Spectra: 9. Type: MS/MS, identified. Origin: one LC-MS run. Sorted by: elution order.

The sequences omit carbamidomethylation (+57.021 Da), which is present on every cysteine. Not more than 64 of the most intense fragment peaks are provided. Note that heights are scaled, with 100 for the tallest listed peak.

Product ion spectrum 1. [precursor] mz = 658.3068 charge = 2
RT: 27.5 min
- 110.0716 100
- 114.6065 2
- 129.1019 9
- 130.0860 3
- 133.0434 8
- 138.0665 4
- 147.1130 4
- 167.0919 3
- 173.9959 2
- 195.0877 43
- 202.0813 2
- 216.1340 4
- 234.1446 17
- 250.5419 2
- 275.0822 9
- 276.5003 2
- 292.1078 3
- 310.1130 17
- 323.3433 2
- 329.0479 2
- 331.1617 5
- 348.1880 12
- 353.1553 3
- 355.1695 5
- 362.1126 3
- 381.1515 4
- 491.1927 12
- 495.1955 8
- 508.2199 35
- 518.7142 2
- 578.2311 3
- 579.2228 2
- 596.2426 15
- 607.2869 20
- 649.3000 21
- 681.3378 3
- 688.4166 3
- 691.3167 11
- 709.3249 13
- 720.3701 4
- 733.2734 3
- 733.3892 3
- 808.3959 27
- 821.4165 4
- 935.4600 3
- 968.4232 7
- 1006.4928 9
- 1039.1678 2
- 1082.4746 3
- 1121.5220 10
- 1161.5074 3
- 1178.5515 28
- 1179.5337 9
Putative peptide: HGDANTIVCNSK
Confidence: almost certain
Mods: only the fixed ones
Molecular formula: C52H86N18O20S
Residues the ladder does not order: none
Matched peaks:
- 110.0716 100 immonium H
- 114.6065 2 ?
- 129.1019 9 y1-H2O
- 130.0860 3 y1-NH3
- 133.0434 8 immonium C(cam)
- 138.0665 4 ?
- 147.1130 4 y1
- 167.0919 3 a2
- 173.9959 2 ?
- 195.0877 43 b2
- 202.0813 2 internal NS
- 216.1340 4 y2-H2O
- 234.1446 17 y2
- 250.5419 2 ?
- 275.0822 9 internal CN
- 276.5003 2 ?
- 292.1078 3 b3-H2O
- 310.1130 17 b3
- 323.3433 2 ?
- 329.0479 2 ?
- 331.1617 5 y3-NH3
- 348.1880 12 y3
- 353.1553 3 a4
- 355.1695 5 b7++
- 362.1126 3 internal CNS
- 381.1515 4 b4
- 491.1927 12 y4-NH3
- 495.1955 8 b5
- 508.2199 35 y4
- 518.7142 2 ?
- 578.2311 3 b6-H2O
- 579.2228 2 b6-NH3
- 596.2426 15 b6
- 607.2869 20 y5
- 649.3000 21 parent-H2O++
- 681.3378 3 ?
- 688.4166 3 ?
- 691.3167 11 b7-H2O
- 709.3249 13 b7
- 720.3701 4 y6
- 733.2734 3 ?
- 733.3892 3 ?
- 808.3959 27 b8
- 821.4165 4 y7
- 935.4600 3 y8
- 968.4232 7 b9
- 1006.4928 9 y9
- 1039.1678 2 ?
- 1082.4746 3 b10
- 1121.5220 10 y10
- 1161.5074 3 y11-NH3
- 1178.5515 28 y11
- 1179.5337 9 ?

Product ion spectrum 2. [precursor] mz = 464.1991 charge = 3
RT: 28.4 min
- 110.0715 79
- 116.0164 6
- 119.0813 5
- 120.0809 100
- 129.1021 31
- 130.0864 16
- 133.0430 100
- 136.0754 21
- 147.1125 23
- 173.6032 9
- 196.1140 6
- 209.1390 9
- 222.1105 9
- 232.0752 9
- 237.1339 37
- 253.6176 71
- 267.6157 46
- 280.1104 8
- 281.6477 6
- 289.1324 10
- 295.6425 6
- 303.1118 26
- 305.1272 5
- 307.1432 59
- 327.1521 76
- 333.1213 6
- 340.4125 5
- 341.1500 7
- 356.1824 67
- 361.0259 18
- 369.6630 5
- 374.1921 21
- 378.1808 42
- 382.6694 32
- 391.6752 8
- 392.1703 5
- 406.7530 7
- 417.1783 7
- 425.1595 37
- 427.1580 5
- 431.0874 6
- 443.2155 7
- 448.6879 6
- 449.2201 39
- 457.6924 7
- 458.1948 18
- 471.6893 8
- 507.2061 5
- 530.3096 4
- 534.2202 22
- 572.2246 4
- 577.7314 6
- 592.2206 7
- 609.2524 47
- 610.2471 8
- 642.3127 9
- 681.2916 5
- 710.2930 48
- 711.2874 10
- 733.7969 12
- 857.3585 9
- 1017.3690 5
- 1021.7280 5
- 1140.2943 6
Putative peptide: HVHCFTCAACK
Confidence: almost certain
Mods: only the fixed ones
Molecular formula: C57H87N19O16S3
Residues the ladder does not order: H1-V2
Matched peaks:
- 110.0715 79 immonium H
- 116.0164 6 ?
- 119.0813 5 ?
- 120.0809 100 immonium F
- 129.1021 31 y1-H2O
- 130.0864 16 y1-NH3
- 133.0430 100 immonium C(cam)
- 136.0754 21 ?
- 147.1125 23 y1
- 173.6032 9 ?
- 196.1140 6 ?
- 209.1390 9 a2
- 222.1105 9 ?
- 232.0752 9 internal CA
- 237.1339 37 b2
- 253.6176 71 ?
- 267.6157 46 b4++
- 280.1104 8 ?
- 281.6477 6 ?
- 289.1324 10 y2-H2O
- 295.6425 6 ?
- 303.1118 26 internal CAA
- 305.1272 5 y5++
- 307.1432 59 y2
- 327.1521 76 ?
- 333.1213 6 internal TCA
- 340.4125 5 ?
- 341.1500 7 b5++
- 356.1824 67 b3-H2O
- 361.0259 18 ?
- 369.6630 5 ?
- 374.1921 21 b3
- 378.1808 42 y3
- 382.6694 32 b6-H2O++
- 391.6752 8 b6++
- 392.1703 5 ?
- 406.7530 7 ?
- 417.1783 7 ?
- 425.1595 37 ?
- 427.1580 5 ?
- 431.0874 6 ?
- 443.2155 7 ?
- 448.6879 6 ?
- 449.2201 39 y4
- 457.6924 7 ?
- 458.1948 18 parent-H2O+++
- 471.6893 8 b7++
- 507.2061 5 b8++
- 530.3096 4 ?
- 534.2202 22 b4
- 572.2246 4 ?
- 577.7314 6 y9++
- 592.2206 7 y5-NH3
- 609.2524 47 y5
- 610.2471 8 ?
- 642.3127 9 ?
- 681.2916 5 b5
- 710.2930 48 y6
- 711.2874 10 ?
- 733.7969 12 ?
- 857.3585 9 y7
- 1017.3690 5 ?
- 1021.7280 5 ?
- 1140.2943 6 ?

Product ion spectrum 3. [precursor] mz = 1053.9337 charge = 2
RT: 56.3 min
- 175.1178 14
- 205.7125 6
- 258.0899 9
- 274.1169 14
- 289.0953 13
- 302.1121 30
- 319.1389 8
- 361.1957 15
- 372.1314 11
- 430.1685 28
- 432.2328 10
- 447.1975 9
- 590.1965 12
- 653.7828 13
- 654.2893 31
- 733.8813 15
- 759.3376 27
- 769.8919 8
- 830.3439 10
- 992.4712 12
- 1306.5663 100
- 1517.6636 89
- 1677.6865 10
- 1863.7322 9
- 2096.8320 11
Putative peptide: DWQCPNPGCGNQNFAWR
Confidence: almost certain
Mods: only the fixed ones
Molecular formula: C90H123N29O27S2
Residues the ladder does not order: D1-W2, P5-N6, P7-C9, G10-F14
Matched peaks:
- 175.1178 14 y1
- 205.7125 6 ?
- 258.0899 9 internal CP
- 274.1169 14 a2
- 289.0953 13 internal QC
- 302.1121 30 b2
- 319.1389 8 ?
- 361.1957 15 y2
- 372.1314 11 internal CPN
- 430.1685 28 b3
- 432.2328 10 y3
- 447.1975 9 ?
- 590.1965 12 b4
- 653.7828 13 y11++
- 654.2893 31 ?
- 733.8813 15 ?
- 759.3376 27 y13++
- 769.8919 8 ?
- 830.3439 10 ?
- 992.4712 12 y8
- 1306.5663 100 y11
- 1517.6636 89 y13
- 1677.6865 10 y14
- 1863.7322 9 ?
- 2096.8320 11 ?

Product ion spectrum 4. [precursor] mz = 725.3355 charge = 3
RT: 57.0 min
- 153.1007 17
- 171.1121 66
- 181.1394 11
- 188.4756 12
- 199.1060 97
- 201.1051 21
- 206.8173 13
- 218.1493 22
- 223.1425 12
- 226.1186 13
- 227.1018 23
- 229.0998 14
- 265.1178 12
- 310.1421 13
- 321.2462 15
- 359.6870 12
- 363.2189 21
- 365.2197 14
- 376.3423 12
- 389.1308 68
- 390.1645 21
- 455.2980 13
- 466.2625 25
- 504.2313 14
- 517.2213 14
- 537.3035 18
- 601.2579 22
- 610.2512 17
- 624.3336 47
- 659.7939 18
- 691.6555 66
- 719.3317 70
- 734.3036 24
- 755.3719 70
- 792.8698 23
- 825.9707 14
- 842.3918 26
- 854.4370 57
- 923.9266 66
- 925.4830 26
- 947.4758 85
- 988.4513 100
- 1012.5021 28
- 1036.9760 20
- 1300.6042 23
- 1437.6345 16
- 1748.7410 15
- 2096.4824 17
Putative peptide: TPEYVFHCQSAVMSATFAK
Confidence: highly likely
Mods: only the fixed ones
Molecular formula: C97H144N24O29S2
Residues the ladder does not order: C8-Q9, A18-K19
Matched peaks:
- 153.1007 17 ?
- 171.1121 66 a2
- 181.1394 11 ?
- 188.4756 12 ?
- 199.1060 97 b2
- 201.1051 21 ?
- 206.8173 13 ?
- 218.1493 22 y2
- 223.1425 12 ?
- 226.1186 13 ?
- 227.1018 23 internal PE
- 229.0998 14 ?
- 265.1178 12 ?
- 310.1421 13 b3-H2O
- 321.2462 15 ?
- 359.6870 12 ?
- 363.2189 21 ?
- 365.2197 14 y3
- 376.3423 12 ?
- 389.1308 68 ?
- 390.1645 21 internal PEY
- 455.2980 13 ?
- 466.2625 25 y4
- 504.2313 14 ?
- 517.2213 14 ?
- 537.3035 18 y5
- 601.2579 22 ?
- 610.2512 17 ?
- 624.3336 47 y6
- 659.7939 18 ?
- 691.6555 66 y18+++
- 719.3317 70 y13++
- 734.3036 24 ?
- 755.3719 70 y7
- 792.8698 23 y14++
- 825.9707 14 ?
- 842.3918 26 y15++
- 854.4370 57 y8
- 923.9266 66 y16++
- 925.4830 26 y9
- 947.4758 85 ?
- 988.4513 100 y17++
- 1012.5021 28 y10
- 1036.9760 20 y18++
- 1300.6042 23 y12
- 1437.6345 16 y13
- 1748.7410 15 ?
- 2096.4824 17 ?

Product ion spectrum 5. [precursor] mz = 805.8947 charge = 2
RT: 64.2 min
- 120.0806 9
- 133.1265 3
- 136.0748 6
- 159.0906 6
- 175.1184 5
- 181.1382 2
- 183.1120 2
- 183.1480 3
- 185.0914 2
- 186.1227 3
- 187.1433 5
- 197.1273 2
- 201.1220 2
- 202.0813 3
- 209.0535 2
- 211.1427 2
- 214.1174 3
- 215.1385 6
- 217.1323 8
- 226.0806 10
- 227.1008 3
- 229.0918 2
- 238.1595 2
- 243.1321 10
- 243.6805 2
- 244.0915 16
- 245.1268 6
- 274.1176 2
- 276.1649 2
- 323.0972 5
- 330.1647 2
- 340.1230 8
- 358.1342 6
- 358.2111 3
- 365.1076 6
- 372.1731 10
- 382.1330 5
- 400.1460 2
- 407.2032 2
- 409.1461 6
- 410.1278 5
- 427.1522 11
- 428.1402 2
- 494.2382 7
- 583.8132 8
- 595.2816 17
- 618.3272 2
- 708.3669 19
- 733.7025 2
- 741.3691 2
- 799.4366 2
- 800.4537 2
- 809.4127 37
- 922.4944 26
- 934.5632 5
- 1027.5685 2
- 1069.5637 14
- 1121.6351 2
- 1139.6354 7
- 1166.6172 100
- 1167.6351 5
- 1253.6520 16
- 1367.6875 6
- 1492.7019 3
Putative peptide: ENNSPFLTITSMTR
Confidence: almost certain
Mods: none
Molecular formula: C68H111N19O24S
Residues the ladder does not order: none
Matched peaks:
- 120.0806 9 immonium F
- 133.1265 3 ?
- 136.0748 6 ?
- 159.0906 6 ?
- 175.1184 5 y1
- 181.1382 2 ?
- 183.1120 2 ?
- 183.1480 3 ?
- 185.0914 2 internal SP
- 186.1227 3 ?
- 187.1433 5 internal LT-CO
- 197.1273 2 internal LT-H2O
- 201.1220 2 ?
- 202.0813 3 internal NS
- 209.0535 2 ?
- 211.1427 2 ?
- 214.1174 3 ?
- 215.1385 6 internal LT
- 217.1323 8 internal PF-CO
- 226.0806 10 b2-H2O
- 227.1008 3 ?
- 229.0918 2 internal NN
- 238.1595 2 ?
- 243.1321 10 ?
- 243.6805 2 ?
- 244.0915 16 b2
- 245.1268 6 internal PF
- 274.1176 2 ?
- 276.1649 2 y2
- 323.0972 5 ?
- 330.1647 2 ?
- 340.1230 8 b3-H2O
- 358.1342 6 b3
- 358.2111 3 internal PFL
- 365.1076 6 ?
- 372.1731 10 ?
- 382.1330 5 ?
- 400.1460 2 ?
- 407.2032 2 y3
- 409.1461 6 ?
- 410.1278 5 ?
- 427.1522 11 b4-H2O
- 428.1402 2 b4-NH3
- 494.2382 7 y4
- 583.8132 8 y10++
- 595.2816 17 y5
- 618.3272 2 y11-H2O++
- 708.3669 19 y6
- 733.7025 2 ?
- 741.3691 2 y13++
- 799.4366 2 ?
- 800.4537 2 ?
- 809.4127 37 y7
- 922.4944 26 y8
- 934.5632 5 ?
- 1027.5685 2 ?
- 1069.5637 14 y9
- 1121.6351 2 ?
- 1139.6354 7 ?
- 1166.6172 100 y10
- 1167.6351 5 ?
- 1253.6520 16 y11
- 1367.6875 6 y12
- 1492.7019 3 ?

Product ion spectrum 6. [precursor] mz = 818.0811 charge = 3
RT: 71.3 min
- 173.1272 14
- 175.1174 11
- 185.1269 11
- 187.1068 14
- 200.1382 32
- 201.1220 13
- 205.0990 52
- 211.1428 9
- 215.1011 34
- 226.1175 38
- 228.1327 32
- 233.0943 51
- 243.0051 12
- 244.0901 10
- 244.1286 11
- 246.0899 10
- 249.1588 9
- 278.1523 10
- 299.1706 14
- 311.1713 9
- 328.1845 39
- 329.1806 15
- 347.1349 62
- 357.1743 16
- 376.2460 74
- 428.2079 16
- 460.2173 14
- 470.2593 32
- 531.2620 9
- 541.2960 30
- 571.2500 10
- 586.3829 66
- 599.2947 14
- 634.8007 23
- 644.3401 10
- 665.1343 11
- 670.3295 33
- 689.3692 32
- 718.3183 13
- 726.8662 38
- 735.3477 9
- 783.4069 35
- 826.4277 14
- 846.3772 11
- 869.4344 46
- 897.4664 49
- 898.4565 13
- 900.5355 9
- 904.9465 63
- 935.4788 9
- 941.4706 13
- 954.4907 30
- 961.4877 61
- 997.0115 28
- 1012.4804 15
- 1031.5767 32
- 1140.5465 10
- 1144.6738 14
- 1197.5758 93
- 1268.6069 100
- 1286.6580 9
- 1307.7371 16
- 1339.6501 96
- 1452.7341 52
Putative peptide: TMNLALAGDILAAGQDAHCQLLR
Confidence: highly likely
Mods: only the fixed ones
Molecular formula: C103H174N32O33S2
Residues the ladder does not order: T1-M2, G8-D9, C19-L22
Matched peaks:
- 173.1272 14 ?
- 175.1174 11 y1
- 185.1269 11 internal LA
- 187.1068 14 ?
- 200.1382 32 internal NL-CO
- 201.1220 13 ?
- 205.0990 52 a2
- 211.1428 9 ?
- 215.1011 34 ?
- 226.1175 38 ?
- 228.1327 32 internal NL
- 233.0943 51 b2
- 243.0051 12 ?
- 244.0901 10 internal QD
- 244.1286 11 ?
- 246.0899 10 internal MN
- 249.1588 9 ?
- 278.1523 10 ?
- 299.1706 14 internal NLA
- 311.1713 9 ?
- 328.1845 39 ?
- 329.1806 15 ?
- 347.1349 62 b3
- 357.1743 16 internal LAGD
- 376.2460 74 ?
- 428.2079 16 ?
- 460.2173 14 b4
- 470.2593 32 ?
- 531.2620 9 b5
- 541.2960 30 ?
- 571.2500 10 ?
- 586.3829 66 ?
- 599.2947 14 y10++
- 634.8007 23 y11++
- 644.3401 10 b6
- 665.1343 11 ?
- 670.3295 33 y12++
- 689.3692 32 y5
- 718.3183 13 ?
- 726.8662 38 y13++
- 735.3477 9 ?
- 783.4069 35 y14++
- 826.4277 14 y6
- 846.3772 11 ?
- 869.4344 46 y16++
- 897.4664 49 y7
- 898.4565 13 ?
- 900.5355 9 ?
- 904.9465 63 y17++
- 935.4788 9 ?
- 941.4706 13 ?
- 954.4907 30 ?
- 961.4877 61 y18++
- 997.0115 28 y19++
- 1012.4804 15 y8
- 1031.5767 32 ?
- 1140.5465 10 y9
- 1144.6738 14 ?
- 1197.5758 93 y10
- 1268.6069 100 y11
- 1286.6580 9 ?
- 1307.7371 16 ?
- 1339.6501 96 y12
- 1452.7341 52 y13

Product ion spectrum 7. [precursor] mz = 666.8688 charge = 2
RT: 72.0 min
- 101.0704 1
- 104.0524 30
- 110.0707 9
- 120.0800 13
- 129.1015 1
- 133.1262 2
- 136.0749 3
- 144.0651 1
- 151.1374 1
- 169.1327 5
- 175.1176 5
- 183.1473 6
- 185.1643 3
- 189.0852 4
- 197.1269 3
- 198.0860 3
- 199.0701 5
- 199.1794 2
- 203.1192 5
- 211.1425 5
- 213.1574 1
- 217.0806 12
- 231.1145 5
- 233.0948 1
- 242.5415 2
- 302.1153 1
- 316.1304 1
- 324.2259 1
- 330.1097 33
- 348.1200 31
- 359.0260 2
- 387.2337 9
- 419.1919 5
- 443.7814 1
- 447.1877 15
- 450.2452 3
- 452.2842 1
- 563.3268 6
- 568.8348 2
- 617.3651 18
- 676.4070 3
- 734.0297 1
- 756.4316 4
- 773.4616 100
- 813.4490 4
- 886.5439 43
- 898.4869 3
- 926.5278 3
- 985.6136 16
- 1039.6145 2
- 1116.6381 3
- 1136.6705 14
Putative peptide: DTMVLPIIQFR
Confidence: almost certain
Mods: none
Molecular formula: C61H101N15O16S
Residues the ladder does not order: D1-T2, Q9-F10
Matched peaks:
- 101.0704 1 immonium Q
- 104.0524 30 immonium M
- 110.0707 9 ?
- 120.0800 13 immonium F
- 129.1015 1 ?
- 133.1262 2 ?
- 136.0749 3 ?
- 144.0651 1 ?
- 151.1374 1 ?
- 169.1327 5 ?
- 175.1176 5 y1
- 183.1473 6 internal LP-CO
- 185.1643 3 internal VL-CO
- 189.0852 4 a2
- 197.1269 3 ?
- 198.0860 3 ?
- 199.0701 5 b2-H2O
- 199.1794 2 ?
- 203.1192 5 internal MV-CO
- 211.1425 5 internal LP
- 213.1574 1 internal VL
- 217.0806 12 b2
- 231.1145 5 internal MV
- 233.0948 1 internal TM
- 242.5415 2 ?
- 302.1153 1 ?
- 316.1304 1 ?
- 324.2259 1 internal LPI
- 330.1097 33 b3-H2O
- 348.1200 31 b3
- 359.0260 2 ?
- 387.2337 9 y6++
- 419.1919 5 a4
- 443.7814 1 ?
- 447.1877 15 b4
- 450.2452 3 y3
- 452.2842 1 internal PIIQ
- 563.3268 6 y4
- 568.8348 2 ?
- 617.3651 18 ?
- 676.4070 3 y5
- 734.0297 1 ?
- 756.4316 4 y6-NH3
- 773.4616 100 y6
- 813.4490 4 ?
- 886.5439 43 y7
- 898.4869 3 ?
- 926.5278 3 ?
- 985.6136 16 y8
- 1039.6145 2 ?
- 1116.6381 3 ?
- 1136.6705 14 ?

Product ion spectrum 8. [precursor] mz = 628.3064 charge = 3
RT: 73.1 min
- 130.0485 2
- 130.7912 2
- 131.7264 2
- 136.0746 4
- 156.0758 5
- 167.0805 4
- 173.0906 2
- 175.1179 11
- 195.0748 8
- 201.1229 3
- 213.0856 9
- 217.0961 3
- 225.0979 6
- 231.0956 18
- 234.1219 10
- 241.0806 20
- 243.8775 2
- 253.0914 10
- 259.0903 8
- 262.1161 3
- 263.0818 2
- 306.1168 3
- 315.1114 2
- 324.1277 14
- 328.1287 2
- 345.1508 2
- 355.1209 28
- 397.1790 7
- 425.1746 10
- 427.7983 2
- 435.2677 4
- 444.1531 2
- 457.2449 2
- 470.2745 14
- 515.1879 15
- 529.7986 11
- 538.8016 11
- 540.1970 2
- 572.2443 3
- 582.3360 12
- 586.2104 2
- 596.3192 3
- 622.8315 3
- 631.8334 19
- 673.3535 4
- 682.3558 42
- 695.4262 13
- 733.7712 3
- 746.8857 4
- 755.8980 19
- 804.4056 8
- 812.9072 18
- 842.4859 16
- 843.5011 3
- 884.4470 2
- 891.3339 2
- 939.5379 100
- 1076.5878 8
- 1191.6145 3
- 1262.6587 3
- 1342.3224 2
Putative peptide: EENFTADHPFLFFIR
Confidence: almost certain
Mods: none
Molecular formula: C90H123N21O24
Residues the ladder does not order: N3-F4, F10-L11, F13-I14
Matched peaks:
- 130.0485 2 ?
- 130.7912 2 ?
- 131.7264 2 ?
- 136.0746 4 ?
- 156.0758 5 ?
- 167.0805 4 ?
- 173.0906 2 internal TA
- 175.1179 11 y1
- 195.0748 8 ?
- 201.1229 3 ?
- 213.0856 9 ?
- 217.0961 3 ?
- 225.0979 6 internal DH-CO
- 231.0956 18 a2
- 234.1219 10 internal NF-CO
- 241.0806 20 b2-H2O
- 243.8775 2 ?
- 253.0914 10 internal DH
- 259.0903 8 b2
- 262.1161 3 internal NF
- 263.0818 2 ?
- 306.1168 3 ?
- 315.1114 2 ?
- 324.1277 14 internal ADH
- 328.1287 2 ?
- 345.1508 2 ?
- 355.1209 28 b3-H2O
- 397.1790 7 ?
- 425.1746 10 internal TADH
- 427.7983 2 ?
- 435.2677 4 y3
- 444.1531 2 ?
- 457.2449 2 ?
- 470.2745 14 y7++
- 515.1879 15 ?
- 529.7986 11 ?
- 538.8016 11 y8++
- 540.1970 2 ?
- 572.2443 3 ?
- 582.3360 12 y4
- 586.2104 2 ?
- 596.3192 3 y9++
- 622.8315 3 y10-H2O++
- 631.8334 19 y10++
- 673.3535 4 y11-H2O++
- 682.3558 42 y11++
- 695.4262 13 ?
- 733.7712 3 ?
- 746.8857 4 y12-H2O++
- 755.8980 19 ?
- 804.4056 8 y13-NH3++
- 812.9072 18 y13++
- 842.4859 16 y6
- 843.5011 3 ?
- 884.4470 2 ?
- 891.3339 2 ?
- 939.5379 100 y7
- 1076.5878 8 y8
- 1191.6145 3 y9
- 1262.6587 3 y10
- 1342.3224 2 ?

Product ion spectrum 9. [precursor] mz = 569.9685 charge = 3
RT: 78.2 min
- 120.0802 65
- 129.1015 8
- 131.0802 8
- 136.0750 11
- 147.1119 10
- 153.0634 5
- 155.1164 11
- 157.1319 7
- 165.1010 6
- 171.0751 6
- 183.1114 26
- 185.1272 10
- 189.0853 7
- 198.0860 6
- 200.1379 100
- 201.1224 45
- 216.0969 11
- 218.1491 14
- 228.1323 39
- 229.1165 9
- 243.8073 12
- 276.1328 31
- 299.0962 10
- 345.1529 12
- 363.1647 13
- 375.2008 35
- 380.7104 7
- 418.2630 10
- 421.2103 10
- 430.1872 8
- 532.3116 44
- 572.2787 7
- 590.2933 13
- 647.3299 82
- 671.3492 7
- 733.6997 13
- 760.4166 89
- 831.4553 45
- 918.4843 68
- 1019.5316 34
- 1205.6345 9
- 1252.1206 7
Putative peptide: NLFQSVTSALDNSLAK
Confidence: almost certain
Mods: none
Molecular formula: C74H122N20O26
Residues the ladder does not order: N1-L2, S13-L14
Matched peaks:
- 120.0802 65 immonium F
- 129.1015 8 y1-H2O
- 131.0802 8 ?
- 136.0750 11 ?
- 147.1119 10 y1
- 153.0634 5 ?
- 155.1164 11 ?
- 157.1319 7 internal AL-CO
- 165.1010 6 ?
- 171.0751 6 internal TS-H2O
- 183.1114 26 ?
- 185.1272 10 internal AL
- 189.0853 7 internal TS
- 198.0860 6 internal QS-H2O
- 200.1379 100 a2
- 201.1224 45 y2-NH3
- 216.0969 11 internal QS
- 218.1491 14 y2
- 228.1323 39 b2
- 229.1165 9 internal LD
- 243.8073 12 ?
- 276.1328 31 internal FQ
- 299.0962 10 ?
- 345.1529 12 internal FQS-H2O
- 363.1647 13 internal FQS
- 375.2008 35 b3
- 380.7104 7 y7++
- 418.2630 10 y4
- 421.2103 10 ?
- 430.1872 8 ?
- 532.3116 44 y5
- 572.2787 7 b5-H2O
- 590.2933 13 b5
- 647.3299 82 y6
- 671.3492 7 b6-H2O
- 733.6997 13 ?
- 760.4166 89 y7
- 831.4553 45 y8
- 918.4843 68 y9
- 1019.5316 34 y10
- 1205.6345 9 y12
- 1252.1206 7 ?

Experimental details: Species: Homo sapiens. Experimental condition: strain: HCA2-hTert; material: primary fibroblasts; genotype: wild type; treatment: heavy SILAC labeling (13C6 Arg, 13C6 Lys); time: 4 days of labeling; medium: SILAC MEM with 15% dialyzed FBS; setting: confluent quiescent culture; fraction: 7. Fragmentation | HCD.